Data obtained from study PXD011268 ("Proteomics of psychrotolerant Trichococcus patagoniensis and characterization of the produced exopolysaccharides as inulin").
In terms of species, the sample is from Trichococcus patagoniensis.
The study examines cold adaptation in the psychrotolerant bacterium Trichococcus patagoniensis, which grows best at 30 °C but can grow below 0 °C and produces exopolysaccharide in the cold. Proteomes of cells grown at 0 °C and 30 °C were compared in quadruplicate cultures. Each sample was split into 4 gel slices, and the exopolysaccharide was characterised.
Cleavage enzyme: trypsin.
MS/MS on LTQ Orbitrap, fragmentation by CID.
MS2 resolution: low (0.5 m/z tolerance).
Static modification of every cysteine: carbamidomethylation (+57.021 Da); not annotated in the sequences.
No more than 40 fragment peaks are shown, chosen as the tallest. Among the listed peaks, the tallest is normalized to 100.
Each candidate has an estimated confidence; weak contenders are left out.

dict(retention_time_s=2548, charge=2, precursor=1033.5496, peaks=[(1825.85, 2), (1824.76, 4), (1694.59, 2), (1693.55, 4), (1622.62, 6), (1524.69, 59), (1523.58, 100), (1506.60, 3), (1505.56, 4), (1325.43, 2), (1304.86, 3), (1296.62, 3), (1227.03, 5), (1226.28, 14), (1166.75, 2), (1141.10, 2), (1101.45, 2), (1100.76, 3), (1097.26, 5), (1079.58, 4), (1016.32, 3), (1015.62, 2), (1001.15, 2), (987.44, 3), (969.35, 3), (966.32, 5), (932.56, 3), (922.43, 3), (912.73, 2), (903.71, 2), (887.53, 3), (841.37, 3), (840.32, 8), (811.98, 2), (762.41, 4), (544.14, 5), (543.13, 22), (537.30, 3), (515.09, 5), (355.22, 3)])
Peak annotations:
- y5, 537.30
- y9, 966.32
- y11, 1226.28
- y12, 1325.43
- y14, 1523.58
- y14^2, 762.41
- y15, 1622.62
- y15^2, 811.98
- y16, 1693.55
- y17, 1824.76
- y17^2, 912.73
- b5, 543.13
- b8, 840.32
- b9, 987.44
- b10, 1100.76
- y14-18, 1505.56
- b3-18, 355.22
- a5, 515.09
- b5 13C, 544.14
- b8 13C, 841.37
- y14 13C, 1524.69
- y16 13C, 1694.59
- y17 13C, 1825.85
Peptide: KIMAVPTVFLNGEEFASGR
Estimated probability: 99%
PTMs: none | Molecular formula: C93H148N24O27S | Source protein: Alkyl hydroperoxide reductase subunit F (C8U37_1082, A0A2T5IKS9) | Species: Trichococcus patagoniensis | Measured neutral mass: 2065.085 Da | Residues the ladder does not order: K1-I2, P6-T7, N11-E14, F15-R19